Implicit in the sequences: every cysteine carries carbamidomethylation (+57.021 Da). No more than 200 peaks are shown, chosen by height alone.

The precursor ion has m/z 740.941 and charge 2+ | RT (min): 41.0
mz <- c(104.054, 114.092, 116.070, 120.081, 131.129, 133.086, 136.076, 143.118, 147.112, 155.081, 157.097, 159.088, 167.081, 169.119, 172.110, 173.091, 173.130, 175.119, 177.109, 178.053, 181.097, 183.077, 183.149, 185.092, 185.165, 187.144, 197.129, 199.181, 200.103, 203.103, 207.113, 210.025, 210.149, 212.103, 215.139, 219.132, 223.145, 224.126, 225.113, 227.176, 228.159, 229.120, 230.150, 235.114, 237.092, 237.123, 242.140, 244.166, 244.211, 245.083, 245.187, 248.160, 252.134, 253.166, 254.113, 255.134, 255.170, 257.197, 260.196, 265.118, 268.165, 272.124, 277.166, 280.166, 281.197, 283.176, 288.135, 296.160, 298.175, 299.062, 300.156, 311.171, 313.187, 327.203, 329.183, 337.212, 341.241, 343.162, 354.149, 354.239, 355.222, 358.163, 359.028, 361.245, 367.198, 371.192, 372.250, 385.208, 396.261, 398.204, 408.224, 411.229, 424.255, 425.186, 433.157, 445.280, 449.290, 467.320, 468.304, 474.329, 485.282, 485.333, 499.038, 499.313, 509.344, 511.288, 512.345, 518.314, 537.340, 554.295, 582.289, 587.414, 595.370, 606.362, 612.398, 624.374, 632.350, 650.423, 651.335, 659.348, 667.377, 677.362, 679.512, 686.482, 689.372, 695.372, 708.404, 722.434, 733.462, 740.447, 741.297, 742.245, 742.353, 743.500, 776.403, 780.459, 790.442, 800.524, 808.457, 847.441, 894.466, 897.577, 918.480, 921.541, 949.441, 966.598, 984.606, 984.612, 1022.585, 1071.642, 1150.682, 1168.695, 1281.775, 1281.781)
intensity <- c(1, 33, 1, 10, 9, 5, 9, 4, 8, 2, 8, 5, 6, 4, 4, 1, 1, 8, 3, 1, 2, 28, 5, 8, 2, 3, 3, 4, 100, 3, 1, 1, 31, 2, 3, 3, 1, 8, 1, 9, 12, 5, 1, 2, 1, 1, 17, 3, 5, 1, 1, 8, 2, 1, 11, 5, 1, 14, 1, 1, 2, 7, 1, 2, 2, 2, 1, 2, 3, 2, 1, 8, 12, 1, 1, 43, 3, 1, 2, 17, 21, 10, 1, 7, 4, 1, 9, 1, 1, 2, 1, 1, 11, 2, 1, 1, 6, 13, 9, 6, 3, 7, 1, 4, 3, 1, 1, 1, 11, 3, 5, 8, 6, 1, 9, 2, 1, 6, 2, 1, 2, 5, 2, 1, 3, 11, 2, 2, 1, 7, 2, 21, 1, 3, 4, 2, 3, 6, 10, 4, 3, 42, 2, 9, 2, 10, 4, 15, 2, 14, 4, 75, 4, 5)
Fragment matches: y1 (147.112) | int(PG) (155.081) | int(GV) (157.097) | int(PS-H2O) (167.081) | a2 (172.110) | b2-NH3 (183.077) | int(PS) (185.092) | int(LT-CO) (187.144) | int(LT-H2O) (197.129) | int(LI-CO) (199.181) | b2 (200.103) | int(PGG) (212.103) | int(LT) (215.139) | int(LI) (227.176) | y2-H2O (230.150) | y2 (248.160) | int(PSS-H2O) (254.113) | int(PSS) (272.124) | int(LPS-H2O) (280.166) | b3-NH3 (296.160) | int(LPS) (298.175) | int(PGGV) (311.171) | b3 (313.187) | int(GGVL) (327.203) | y3 (361.245) | int(LPSS) (385.208) | int(PGGVL) (424.255) | y9++ (449.290) | y4 (474.329) | int(PGGVLI) (537.340) | y5 (587.414) | y6 (686.482) | y7 (743.500) | y8 (800.524) | b10 (894.466) | y9 (897.577) | y10-H2O (966.598) | y10 (984.612) | y11 (1071.642) | y12-H2O (1150.682) | y12 (1168.695) | y13 (1281.775)
Possible peptides:
#1 AQLPSSPGGVLILTK - almost certain, 99%
PTMs: none; Chemical formula: C67H117N17O20; Bond coverage: 13 of 14; Observed mass: 1479.867 Da

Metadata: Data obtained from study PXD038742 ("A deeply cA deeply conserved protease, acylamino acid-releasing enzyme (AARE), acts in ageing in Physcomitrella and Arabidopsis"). Proteins were digested with trypsin. MS used: Q Exactive.